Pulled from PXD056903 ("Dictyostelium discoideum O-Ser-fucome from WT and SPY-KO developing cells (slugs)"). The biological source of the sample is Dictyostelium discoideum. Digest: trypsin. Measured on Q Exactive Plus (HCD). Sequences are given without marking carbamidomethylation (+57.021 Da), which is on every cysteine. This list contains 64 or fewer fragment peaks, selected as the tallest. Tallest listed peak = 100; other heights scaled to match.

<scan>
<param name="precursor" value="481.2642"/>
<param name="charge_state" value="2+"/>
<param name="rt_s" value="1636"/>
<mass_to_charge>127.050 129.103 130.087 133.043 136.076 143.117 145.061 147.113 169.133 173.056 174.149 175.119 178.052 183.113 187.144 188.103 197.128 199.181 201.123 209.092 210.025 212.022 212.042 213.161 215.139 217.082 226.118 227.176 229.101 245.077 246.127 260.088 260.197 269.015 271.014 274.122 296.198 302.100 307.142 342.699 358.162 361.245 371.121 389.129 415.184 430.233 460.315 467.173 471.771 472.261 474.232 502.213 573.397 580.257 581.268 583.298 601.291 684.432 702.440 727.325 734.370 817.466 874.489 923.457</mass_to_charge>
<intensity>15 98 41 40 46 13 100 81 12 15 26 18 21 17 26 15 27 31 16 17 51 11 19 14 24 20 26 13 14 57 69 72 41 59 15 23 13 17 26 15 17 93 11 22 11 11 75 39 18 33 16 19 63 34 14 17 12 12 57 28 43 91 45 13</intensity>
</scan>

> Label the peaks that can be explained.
{"b2-H2O": 127.050, "y1-H2O": 129.103, "y1-NH3": 130.087, "b2": 145.061, "y1": 147.113, "GD internal": 173.056, "VT-H2O internal": 183.113, "TL-CO internal": 187.144, "TL-H2O internal": 197.128, "VT internal": 201.123, "LV internal": 213.161, "TL internal": 215.139, "DE-CO internal": 217.082, "DE internal": 245.077, "b3": 260.088, "y2": 260.197, "GDE internal": 302.100, "DEL internal": 358.162, "y3": 361.245, "b4-H2O": 371.121, "b4": 389.129, "GDEL internal": 415.184, "y4": 460.315, "precursor-H2O++": 472.261, "b5": 502.213, "y5": 573.397, "y6-H2O": 684.432, "y6": 702.440, "y7": 817.466, "y8": 874.489}

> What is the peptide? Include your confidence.
SGDELVTLK (0.99)

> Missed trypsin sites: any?
No, none.

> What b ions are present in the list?
b2, b3, b4 and b5.